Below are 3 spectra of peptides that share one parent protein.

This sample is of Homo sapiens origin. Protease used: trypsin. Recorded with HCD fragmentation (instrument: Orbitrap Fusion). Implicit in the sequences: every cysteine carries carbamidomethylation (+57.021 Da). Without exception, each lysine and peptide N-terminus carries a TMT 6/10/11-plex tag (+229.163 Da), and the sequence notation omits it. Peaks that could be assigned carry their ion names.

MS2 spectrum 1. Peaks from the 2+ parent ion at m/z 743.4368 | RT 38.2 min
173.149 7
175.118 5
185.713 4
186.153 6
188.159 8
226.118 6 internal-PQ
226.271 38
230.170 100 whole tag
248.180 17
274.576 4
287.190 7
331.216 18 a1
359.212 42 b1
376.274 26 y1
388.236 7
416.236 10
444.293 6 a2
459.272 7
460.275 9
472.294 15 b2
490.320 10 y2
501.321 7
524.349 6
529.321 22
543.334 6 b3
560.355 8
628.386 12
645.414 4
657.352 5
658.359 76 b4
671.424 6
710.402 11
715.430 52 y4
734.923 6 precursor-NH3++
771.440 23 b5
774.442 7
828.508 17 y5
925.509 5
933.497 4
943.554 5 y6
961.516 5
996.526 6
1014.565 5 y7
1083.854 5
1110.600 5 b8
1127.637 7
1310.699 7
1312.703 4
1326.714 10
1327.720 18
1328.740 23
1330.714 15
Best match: ELADLPQNK
Certainty: confident, 99%

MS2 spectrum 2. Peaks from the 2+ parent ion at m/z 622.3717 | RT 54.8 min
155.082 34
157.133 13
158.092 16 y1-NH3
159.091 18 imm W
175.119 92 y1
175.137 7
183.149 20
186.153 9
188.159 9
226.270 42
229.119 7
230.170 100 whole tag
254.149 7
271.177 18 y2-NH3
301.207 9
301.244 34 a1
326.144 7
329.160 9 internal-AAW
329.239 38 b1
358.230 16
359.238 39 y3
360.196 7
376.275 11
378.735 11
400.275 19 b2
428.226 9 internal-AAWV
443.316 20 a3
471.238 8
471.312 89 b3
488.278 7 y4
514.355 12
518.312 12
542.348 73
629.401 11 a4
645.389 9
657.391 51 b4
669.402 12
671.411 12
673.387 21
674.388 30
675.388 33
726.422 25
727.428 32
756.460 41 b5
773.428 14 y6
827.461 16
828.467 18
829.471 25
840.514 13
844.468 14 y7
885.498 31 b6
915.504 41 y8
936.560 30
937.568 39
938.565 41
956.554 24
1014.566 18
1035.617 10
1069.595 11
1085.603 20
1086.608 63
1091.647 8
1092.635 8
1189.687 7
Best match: VAAWVEALR
Certainty: confident, 99%

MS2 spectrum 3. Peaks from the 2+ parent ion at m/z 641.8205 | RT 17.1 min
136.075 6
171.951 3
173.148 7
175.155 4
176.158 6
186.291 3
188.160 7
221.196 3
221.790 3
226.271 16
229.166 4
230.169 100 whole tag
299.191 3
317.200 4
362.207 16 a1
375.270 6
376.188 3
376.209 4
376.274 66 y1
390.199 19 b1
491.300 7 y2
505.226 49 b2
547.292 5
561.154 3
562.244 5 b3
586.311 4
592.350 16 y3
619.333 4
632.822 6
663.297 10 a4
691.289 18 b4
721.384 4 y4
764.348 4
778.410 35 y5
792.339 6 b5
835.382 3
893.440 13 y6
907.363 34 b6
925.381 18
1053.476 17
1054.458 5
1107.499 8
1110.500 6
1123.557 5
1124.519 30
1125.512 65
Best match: CDGETDK
Certainty: confident, 99%

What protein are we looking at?
CDKN2A-interacting protein (CDKN2AIP, Q9NXV6).

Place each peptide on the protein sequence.
VAAWVEALR (15-23), CDGETDK (24-30), ELADLPQNK (487-495).

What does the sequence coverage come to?
They account for 25 of the protein's 580 residues (4%).